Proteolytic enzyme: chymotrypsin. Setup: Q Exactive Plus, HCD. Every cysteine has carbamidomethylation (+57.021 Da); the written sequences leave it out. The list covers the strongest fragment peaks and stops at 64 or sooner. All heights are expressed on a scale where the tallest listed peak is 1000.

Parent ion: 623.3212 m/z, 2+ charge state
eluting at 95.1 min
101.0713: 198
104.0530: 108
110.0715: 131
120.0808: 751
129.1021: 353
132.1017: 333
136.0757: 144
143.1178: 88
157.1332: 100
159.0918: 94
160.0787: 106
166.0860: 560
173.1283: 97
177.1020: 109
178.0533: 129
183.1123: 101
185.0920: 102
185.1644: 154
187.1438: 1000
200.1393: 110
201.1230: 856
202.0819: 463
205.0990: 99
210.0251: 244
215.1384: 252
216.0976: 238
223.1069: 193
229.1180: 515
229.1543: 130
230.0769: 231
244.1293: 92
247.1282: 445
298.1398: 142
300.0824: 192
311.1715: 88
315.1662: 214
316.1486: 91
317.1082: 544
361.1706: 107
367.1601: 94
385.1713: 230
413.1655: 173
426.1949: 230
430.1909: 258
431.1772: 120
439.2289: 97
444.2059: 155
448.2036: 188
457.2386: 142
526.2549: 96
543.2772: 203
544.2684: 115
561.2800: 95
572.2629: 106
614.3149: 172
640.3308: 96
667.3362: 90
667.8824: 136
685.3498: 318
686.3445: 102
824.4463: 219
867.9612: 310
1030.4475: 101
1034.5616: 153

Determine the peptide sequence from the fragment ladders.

Precursor neutral mass is 1244.628 Da (m/z 623.3212, charge state 2+).

y fragments, read from the C-terminus, starting with one water and one proton (19.018):
y1 132.1017: +113.0839 = L/I
y2 247.1282: +115.0265 = D
y3 361.1706: +114.0424 = N
y4 448.2036: +87.0330 = S
y5 561.2800: +113.0764 = L/I
End of the y ladder to MH+: 684.36 = unidentified residues

Starting from a proton (1.007), the b series reads from the N-terminus:
b2 229.1180: +228.1107 = a gap that fits D + L/I, or E + V, or M + P (order open)
b3 316.1486: +87.0306 = S
b4 444.2059: +128.0573 = Q
b5 543.2772: +99.0713 = V
b6 614.3149: +71.0377 = A
b7 685.3498: +71.0349 = A

From these steps alone: [228.1107]SQVAALSNDL. Mass does not tell L from I, so L stands for either.

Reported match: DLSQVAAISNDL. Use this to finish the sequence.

228.1107: DL, 228.111 by calculation
Whole peptide: calculated 1244.625 Da, measured 1244.628.

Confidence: near certain
Marked peaks: [(101.07, "Q immonium"), (132.10, "y1"), (201.12, "a2"), (229.12, "b2"), (247.13, "y2"), (298.14, "b3-H2O"), (315.17, "int. SQV"), (316.15, "b3"), (317.11, "int. SND"), (361.17, "y3"), (426.19, "b4-H2O"), (430.19, "y4-H2O"), (431.18, "y4-NH3"), (444.21, "b4"), (448.20, "y4"), (526.25, "b5-NH3"), (543.28, "b5"), (561.28, "y5"), (614.31, "b6"), (667.34, "b7-H2O"), (685.35, "b7")]